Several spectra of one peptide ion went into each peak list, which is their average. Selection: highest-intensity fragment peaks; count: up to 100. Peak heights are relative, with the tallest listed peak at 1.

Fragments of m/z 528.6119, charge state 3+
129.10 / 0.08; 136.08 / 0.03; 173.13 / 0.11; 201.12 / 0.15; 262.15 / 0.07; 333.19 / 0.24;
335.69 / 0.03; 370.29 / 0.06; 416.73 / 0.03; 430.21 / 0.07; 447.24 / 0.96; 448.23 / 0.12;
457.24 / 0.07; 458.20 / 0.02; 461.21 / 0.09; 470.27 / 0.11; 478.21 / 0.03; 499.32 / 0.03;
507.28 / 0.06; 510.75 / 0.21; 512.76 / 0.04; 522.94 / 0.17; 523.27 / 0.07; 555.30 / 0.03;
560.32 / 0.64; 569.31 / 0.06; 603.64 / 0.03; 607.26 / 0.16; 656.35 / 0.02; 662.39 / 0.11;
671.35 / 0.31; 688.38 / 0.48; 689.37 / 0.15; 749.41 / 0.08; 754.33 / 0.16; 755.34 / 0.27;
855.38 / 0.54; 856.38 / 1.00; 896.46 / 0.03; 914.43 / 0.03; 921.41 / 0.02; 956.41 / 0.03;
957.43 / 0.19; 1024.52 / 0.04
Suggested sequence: KKIEYSM[Oxidation]QLNASR
How sure: near certain
Theoretical neutral mass: 1582.8137 Da | Matched intensity: 50% | Residues whose order the peaks leave open: S12-R13
Annotation: 129.10 b2(2+), 262.15 y2, 333.19 y3, 335.69 y6-H2O(2+), 370.29 b3, 430.21 y4-NH3, 447.24 y4, 499.32 b4, 507.28 parent-CH4SO(3+), 512.76 b8(2+), 522.94 parent-NH3(3+), 523.27 parent-NH3(3+) isotope, 560.32 y5, 569.31 b9(2+), 662.39 b5, 671.35 y6-NH3, 688.38 y6, 749.41 b6, 896.46 b7, 1024.52 b8

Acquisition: Derived from Zea mays. Ion dissociation was performed by CID.